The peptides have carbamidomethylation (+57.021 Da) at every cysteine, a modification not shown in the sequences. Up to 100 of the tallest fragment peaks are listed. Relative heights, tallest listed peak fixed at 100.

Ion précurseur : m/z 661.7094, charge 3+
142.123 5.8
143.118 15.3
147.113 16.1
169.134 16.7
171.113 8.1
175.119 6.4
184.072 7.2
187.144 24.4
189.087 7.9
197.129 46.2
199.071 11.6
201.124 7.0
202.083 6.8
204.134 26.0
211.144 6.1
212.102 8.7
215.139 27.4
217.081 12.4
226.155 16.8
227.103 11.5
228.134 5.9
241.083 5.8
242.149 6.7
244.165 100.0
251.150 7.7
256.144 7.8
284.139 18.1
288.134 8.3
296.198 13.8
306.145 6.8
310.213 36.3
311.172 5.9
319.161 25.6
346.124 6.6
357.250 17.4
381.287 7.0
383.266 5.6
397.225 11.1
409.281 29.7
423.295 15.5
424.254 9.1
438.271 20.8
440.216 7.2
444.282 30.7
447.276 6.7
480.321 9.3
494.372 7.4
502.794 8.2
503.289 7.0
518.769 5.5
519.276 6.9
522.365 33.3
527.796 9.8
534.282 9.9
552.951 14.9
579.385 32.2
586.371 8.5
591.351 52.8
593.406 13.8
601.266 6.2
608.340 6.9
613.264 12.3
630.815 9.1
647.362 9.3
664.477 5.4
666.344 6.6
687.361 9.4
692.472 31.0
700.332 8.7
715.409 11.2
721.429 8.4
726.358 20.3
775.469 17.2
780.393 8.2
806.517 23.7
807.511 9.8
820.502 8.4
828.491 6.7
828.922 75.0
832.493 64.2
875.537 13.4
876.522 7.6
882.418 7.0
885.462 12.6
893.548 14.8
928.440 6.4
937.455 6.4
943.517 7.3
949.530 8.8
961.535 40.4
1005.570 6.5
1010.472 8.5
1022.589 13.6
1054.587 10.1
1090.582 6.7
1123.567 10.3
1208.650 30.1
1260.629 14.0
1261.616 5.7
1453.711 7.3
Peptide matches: {"VPVLIGINSEEGLAFSLPK": 0.95}
Modified residues: none
Theoretical neutral mass: 1982.1088 Da
Bonds covered: 16 of 18
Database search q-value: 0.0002
Protein: Carboxylic ester hydrolase (PSYICH_LOCUS13449, A0A9P0GKW7)
Order not shown by the fragments: V1-P2, L13-A14
Marked peaks:
ion	m/z
int(IG-CO)	143.118
y(1)	147.113
a(2)	169.134
int(IG)	171.113
int(NS-H2O)	184.072
int(SE-CO)	189.087
b(2)	197.129
int(SE-H2O)	199.071
int(SL)	201.124
int(NS)	202.083
int(LP)	211.144
int(SE)	217.081
y(2)-H2O	226.155
int(IN)	228.134
int(GLA)	242.149
y(2)	244.165
int(AFS-H2O)	288.134
b(3)	296.198
int(AFS)	306.145
int(PVL)	310.213
int(SEE)	346.124
y(3)	357.250
a(4)	381.287
int(VLIG)	383.266
b(4)	409.281
int(PVLI)	423.295
y(4)	444.282
int(PVLIG)	480.321
a(5)	494.372
b(5)	522.365
b(6)	579.385
y(5)	591.351
int(PVLIGI)	593.406
a(7)	664.477
b(7)	692.472
y(7)	775.469
b(8)	806.517
y(8)	832.493
b(9)-H2O	875.537
b(9)-NH3	876.522
b(9)	893.548
y(9)-H2O	943.517
y(9)	961.535
b(10)-NH3	1005.570
b(10)	1022.589
y(10)	1090.582
b(12)	1208.650

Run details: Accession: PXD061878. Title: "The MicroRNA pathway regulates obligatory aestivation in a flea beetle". Sample organism: Psylliodes chrysocephalus. Sample conditions: material: whole body, adult females (pool of 4). Cleaved with trypsin. Acquisition details: instrument Q Exactive, fragmentation HCD.